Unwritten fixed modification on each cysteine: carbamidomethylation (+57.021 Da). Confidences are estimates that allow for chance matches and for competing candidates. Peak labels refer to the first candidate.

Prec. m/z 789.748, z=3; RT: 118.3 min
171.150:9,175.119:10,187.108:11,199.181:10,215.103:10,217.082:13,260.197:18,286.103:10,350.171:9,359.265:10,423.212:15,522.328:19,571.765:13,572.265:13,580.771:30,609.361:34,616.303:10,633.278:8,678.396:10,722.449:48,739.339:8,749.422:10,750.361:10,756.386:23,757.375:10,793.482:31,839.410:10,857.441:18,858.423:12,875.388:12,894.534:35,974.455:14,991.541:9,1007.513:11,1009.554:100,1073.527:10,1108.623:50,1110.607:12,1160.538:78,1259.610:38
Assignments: 260.197 [y2], 359.265 [y3], 522.328 [y4], 609.361 [y5], 722.449 [y6], 793.482 [y7], 894.534 [y8], 1009.554 [y9], 1108.623 [y10], 423.212 [b3], 756.386 [b6], 857.441 [b7], 1160.538 [b10], 580.771 [b10²⁺], 1259.610 [b11], 991.541 [y9-H2O], 839.410 [b7-H2O], 571.765 [b10-H2O²⁺], 187.108 [internal DV-CO], 215.103 [internal DV], 217.082 [internal TD], 350.171 [internal SYV], 572.265 [b10-H2O²⁺ 13C]
Top hit: WVHYGLTSTDVVDTALSYVLK
How sure: 0.99
Molecular formula: C110H167N25O33
Monoisotopic mass: 2366.2158 Da
Backbone bonds with an ion: 13 of 20
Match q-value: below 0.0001
Order taken from the database: W1-H3, Y4-L6, S8-D10, L20-K21

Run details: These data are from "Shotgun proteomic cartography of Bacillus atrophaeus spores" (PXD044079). Taxonomy: Bacillus atrophaeus ATCC 9372. Recorded for this sample: strain: ATCC 9372; material: spores; extract: SDS-PAGE single band, trypsin digest. Proteolytic enzyme: trypsin. Instrument = Q Exactive HF.